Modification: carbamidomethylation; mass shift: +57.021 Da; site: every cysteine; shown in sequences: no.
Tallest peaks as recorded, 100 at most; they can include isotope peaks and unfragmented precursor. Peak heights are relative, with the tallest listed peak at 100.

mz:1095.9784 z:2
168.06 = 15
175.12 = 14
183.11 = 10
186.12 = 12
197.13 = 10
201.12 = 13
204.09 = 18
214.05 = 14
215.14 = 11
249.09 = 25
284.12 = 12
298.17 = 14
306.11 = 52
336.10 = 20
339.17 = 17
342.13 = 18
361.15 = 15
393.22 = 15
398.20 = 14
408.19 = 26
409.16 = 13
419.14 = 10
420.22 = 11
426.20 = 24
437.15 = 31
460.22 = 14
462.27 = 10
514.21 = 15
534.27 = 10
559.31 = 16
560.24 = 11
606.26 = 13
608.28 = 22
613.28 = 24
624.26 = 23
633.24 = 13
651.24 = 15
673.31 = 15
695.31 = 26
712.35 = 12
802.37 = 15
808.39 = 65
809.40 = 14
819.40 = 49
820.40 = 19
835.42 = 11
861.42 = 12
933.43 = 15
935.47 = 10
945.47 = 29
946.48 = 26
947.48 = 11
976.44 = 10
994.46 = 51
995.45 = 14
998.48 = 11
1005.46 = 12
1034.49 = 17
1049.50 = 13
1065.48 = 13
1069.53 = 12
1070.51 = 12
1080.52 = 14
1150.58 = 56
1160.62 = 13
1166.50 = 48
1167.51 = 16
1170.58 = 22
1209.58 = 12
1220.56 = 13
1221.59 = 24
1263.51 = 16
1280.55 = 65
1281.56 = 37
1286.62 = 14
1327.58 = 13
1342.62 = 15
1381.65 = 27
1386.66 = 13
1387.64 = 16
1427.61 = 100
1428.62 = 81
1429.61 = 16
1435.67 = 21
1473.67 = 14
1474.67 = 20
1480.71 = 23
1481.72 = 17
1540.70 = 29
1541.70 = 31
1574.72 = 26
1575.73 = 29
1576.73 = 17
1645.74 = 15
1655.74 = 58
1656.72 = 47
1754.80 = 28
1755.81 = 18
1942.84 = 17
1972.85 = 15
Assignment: TM(ox)GMVDIFNGDADLSGMTGSR
How sure: fairly confident, 95%
Molecular formula: C88H143N25O34S3; Calculated mass: 2189.9391 Da; Precursor mass error: +1.4 ppm; Share of listed intensity explained: 44%; Cleavages seen: 14 of 20; Taxon: Homo sapiens; Precursor neutral mass: 2189.942 Da; Order not shown by the fragments: T1-M2, G10-D11, A12-D13, G16-M17, T18-S20
Assignments: y(1)+ = 175.12, b(2)+ = 249.09, b(3)+ = 306.11, M(ox)GM internal = 336.10, a(4)+ = 409.16, b(4)-H2O+ = 419.14, y(4)+ = 420.22, b(4)+ = 437.15, y(6)+ = 608.28, b(6)-H2O+ = 633.24, b(6)+ = 651.24, y(7)+ = 695.31, y(8)+ = 808.39, y(8)+ M+1 = 809.40, y(10)-H2O+ = 976.44, y(10)+ = 994.46, y(12)+ = 1166.50, y(12)+ M+1 = 1167.51, y(13)-NH3+ = 1263.51, y(13)+ = 1280.55, y(13)+ M+1 = 1281.56, y(14)+ = 1427.61, y(14)+ M+1 = 1428.62, y(14)+ M+2 = 1429.61, y(15)+ = 1540.70, y(15)+ M+1 = 1541.70, y(16)+ = 1655.74, y(17)+ = 1754.80, y(17)+ M+1 = 1755.81, y(19)+ = 1942.84
Likely also present: VPADTEVVCAPPTAYIDFAR, 2+, precursor 1096.53. Ions: b(2)+ = 197.13, y(3)+ = 393.22, b(6)+ = 613.28, b(7)+ = 712.35, y(10)+ = 1150.58, y(12)+ = 1381.65, y(13)+ = 1480.71

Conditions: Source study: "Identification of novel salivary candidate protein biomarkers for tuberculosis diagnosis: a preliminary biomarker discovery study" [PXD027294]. Species of origin: Homo sapiens. Experimental condition: material: saliva. For digestion, trypsin was used. Instrument and fragmentation method: Q Exactive, HCD.